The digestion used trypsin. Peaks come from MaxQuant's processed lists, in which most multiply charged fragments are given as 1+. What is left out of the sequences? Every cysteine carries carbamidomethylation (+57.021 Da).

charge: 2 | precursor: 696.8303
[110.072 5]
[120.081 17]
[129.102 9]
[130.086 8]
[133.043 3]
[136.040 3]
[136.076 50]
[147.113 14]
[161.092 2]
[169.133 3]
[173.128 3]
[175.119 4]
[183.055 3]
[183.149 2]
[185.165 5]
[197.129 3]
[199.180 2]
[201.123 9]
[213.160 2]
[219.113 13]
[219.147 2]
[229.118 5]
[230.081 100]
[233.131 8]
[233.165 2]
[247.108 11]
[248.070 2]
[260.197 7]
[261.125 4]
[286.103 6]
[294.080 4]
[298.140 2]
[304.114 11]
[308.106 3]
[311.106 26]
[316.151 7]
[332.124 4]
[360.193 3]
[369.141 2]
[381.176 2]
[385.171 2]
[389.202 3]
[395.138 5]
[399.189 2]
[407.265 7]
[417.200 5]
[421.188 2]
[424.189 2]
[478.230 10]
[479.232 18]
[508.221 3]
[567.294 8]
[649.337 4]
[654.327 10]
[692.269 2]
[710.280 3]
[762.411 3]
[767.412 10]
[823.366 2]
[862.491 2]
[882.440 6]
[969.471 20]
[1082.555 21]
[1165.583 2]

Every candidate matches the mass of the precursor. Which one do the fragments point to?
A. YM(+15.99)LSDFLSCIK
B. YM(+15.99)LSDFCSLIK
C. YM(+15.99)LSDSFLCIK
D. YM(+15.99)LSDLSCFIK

D fits best.

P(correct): 0.99
Peaks accounted for:
120.08 → immonium F
129.10 → y1-H2O+
130.09 → y1-NH3+
133.04 → immonium C(cam)
136.08 → immonium Y
147.11 → y1+
247.11 → b2-CH4SO+
260.20 → y2+
298.14 → internal-LSD-H2O
311.11 → b2+
316.15 → internal-LSD
360.19 → b3-CH4SO+
395.14 → internal-SCF
407.27 → y3+
421.19 → internal-CFI
424.19 → b3+
508.22 → internal-LSCF
567.29 → y4+
654.33 → y5+
767.41 → y6+
882.44 → y7+
969.47 → y8+
1082.56 → y9+